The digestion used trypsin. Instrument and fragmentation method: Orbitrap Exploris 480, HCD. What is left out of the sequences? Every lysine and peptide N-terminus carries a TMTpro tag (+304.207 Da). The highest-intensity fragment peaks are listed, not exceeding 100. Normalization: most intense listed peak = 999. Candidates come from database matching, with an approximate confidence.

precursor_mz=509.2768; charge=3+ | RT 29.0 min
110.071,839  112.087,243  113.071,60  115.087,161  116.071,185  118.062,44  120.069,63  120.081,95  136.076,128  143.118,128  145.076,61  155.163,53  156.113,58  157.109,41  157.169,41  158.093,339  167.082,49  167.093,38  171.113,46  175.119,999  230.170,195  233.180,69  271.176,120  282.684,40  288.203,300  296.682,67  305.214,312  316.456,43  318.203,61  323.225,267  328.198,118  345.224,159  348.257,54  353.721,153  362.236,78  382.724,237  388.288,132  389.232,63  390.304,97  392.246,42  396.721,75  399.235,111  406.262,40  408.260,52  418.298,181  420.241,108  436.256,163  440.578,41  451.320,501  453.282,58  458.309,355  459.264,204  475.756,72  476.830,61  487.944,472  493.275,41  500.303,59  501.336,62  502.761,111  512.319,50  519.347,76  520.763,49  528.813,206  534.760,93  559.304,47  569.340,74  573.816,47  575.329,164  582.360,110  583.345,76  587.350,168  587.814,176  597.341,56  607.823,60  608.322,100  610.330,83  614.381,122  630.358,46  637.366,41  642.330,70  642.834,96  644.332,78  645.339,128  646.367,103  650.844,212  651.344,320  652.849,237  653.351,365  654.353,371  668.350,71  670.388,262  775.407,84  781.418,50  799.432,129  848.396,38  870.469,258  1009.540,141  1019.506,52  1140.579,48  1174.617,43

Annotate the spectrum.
{"imm(R-NH3)": 112.087, "y1-H2O": 157.109, "y1-NH3": 158.093, "y1": 175.119, "y2-NH3": 271.176, "y2": 288.203, "b2++": 296.682, "intact tag": 305.214, "y3-NH3": 328.198, "y3": 345.224, "b4++": 396.721, "a1": 408.260, "b1": 436.256, "y4": 458.309, "precursor-CH4SO+++": 487.944, "b6++": 534.760, "y5-H2O": 569.340, "b2-NH3": 575.329, "y5": 587.350, "b3-NH3": 646.367, "y6-CH4SO": 670.388, "b4-NH3": 775.407, "y7-CH4SO": 799.432, "y8-CH4SO": 870.469, "b8-CH4SO": 1174.617}

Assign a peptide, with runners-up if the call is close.
MRAEM[Oxidation]ELGLR
Estimated probability: 99%
Lower-ranked matches: nothing close

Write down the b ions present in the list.
b1, b2, b4 and b6.

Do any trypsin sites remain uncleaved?
1, namely after R2.